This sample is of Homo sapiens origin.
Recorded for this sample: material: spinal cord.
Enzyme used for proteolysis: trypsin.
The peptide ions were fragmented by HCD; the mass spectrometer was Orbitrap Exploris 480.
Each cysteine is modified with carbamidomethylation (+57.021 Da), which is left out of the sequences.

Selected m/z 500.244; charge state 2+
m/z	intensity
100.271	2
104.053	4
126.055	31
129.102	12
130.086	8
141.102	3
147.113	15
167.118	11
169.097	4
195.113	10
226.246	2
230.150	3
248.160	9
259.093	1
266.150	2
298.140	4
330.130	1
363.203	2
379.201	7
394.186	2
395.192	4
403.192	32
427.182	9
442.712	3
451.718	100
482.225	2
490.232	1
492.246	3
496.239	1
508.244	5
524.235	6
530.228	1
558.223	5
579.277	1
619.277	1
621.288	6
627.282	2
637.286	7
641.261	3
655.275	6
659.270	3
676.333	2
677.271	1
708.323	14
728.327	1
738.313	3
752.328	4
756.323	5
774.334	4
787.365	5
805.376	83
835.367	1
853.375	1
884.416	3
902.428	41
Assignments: 104.05 is M immonium, 129.10 is y1-18, 130.09 is y1-17, 141.10 is int(PA-28), 147.11 is y1, 167.12 is a2, 169.10 is int(PA), 195.11 is b2, 230.15 is y2-18, 248.16 is y2, 259.09 is int(EE), 266.15 is int(PPA), 298.14 is int(PAE), 330.13 is int(AEE), 363.20 is b4, 379.20 is y3, 394.19 is y7-18(2+), 395.19 is int(PPAE), 403.19 is y7(2+), 427.18 is int(PAEE), 442.71 is y8-18(2+), 451.72 is y8(2+), 490.23 is y4-18, 492.25 is b5, 508.24 is y4, 524.24 is int(PPAEE), 558.22 is int(PAEEM), 619.28 is y5-18, 621.29 is b6, 637.29 is y5, 655.28 is int(PPAEEM), 659.27 is int(PAEEMT), 708.32 is y6, 752.33 is b7, 787.37 is y7-18, 805.38 is y7, 835.37 is b8-18, 853.38 is b8, 884.42 is y8-18, 902.43 is y8
Candidates: {"PPPAEEMTK": 0.99}
Monoisotopic mass: 998.4743 Da | Bond coverage: 8 of 8 | Measured neutral mass: 998.473 Da | Termini: one end was not made by the enzyme | Residues whose order the peaks leave open: none